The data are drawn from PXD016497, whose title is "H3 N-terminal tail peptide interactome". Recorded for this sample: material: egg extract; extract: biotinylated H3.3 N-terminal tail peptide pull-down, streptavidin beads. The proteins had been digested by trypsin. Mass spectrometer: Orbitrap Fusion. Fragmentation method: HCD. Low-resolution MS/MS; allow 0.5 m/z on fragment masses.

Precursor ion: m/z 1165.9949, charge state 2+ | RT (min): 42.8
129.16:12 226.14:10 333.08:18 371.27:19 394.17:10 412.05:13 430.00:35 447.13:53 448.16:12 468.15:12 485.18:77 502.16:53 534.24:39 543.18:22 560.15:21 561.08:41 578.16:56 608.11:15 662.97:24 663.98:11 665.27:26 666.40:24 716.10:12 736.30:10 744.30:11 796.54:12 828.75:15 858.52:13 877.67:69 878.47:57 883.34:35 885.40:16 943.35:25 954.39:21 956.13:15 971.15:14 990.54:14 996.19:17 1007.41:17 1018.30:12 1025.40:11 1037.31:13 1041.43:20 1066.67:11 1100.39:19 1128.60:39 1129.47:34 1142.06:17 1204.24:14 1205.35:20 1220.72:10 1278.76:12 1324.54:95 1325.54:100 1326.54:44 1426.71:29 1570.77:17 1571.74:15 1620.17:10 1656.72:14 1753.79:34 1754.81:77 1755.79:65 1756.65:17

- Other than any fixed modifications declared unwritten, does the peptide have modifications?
  No reportable modification.

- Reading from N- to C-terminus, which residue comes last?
  R = arginine.

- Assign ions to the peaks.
  m/z 534.24: y5
m/z 665.27: y6
m/z 883.34: y8
m/z 954.39: y9
m/z 1041.43: y10
m/z 1128.60: y11
m/z 1324.54: y13
m/z 662.97: y13 2+
m/z 1656.72: y17
m/z 828.75: y17 2+
m/z 1753.79: y18
m/z 877.67: y18 2+
m/z 943.35: y19 2+
m/z 1100.39: y23 2+
m/z 333.08: b4
m/z 578.16: b6
m/z 1007.41: b11
m/z 560.15: b6-H2O
m/z 561.08: b6-NH3
m/z 744.30: b8-H2O
m/z 447.13: b5 or y4
m/z 1129.47: y11 13C

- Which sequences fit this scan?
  {"MGGSNMPSGSTPVSSASMMSGQSR": "99%"}

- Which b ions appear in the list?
  b4, b6 and b11.

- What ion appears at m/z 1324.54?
  The ion y13 gives the peak at m/z 1324.54; it corresponds to the last 13 residues (PVSSASMMSGQSR), charge 1+.

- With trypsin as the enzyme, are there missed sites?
  Missed cleavages: none.

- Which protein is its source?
  non-specific serine/threonine protein kinase (XELAEV_18043651mg, A0A974H2J2), residues 334 to 357 (not unique: other genes encoding it, 2).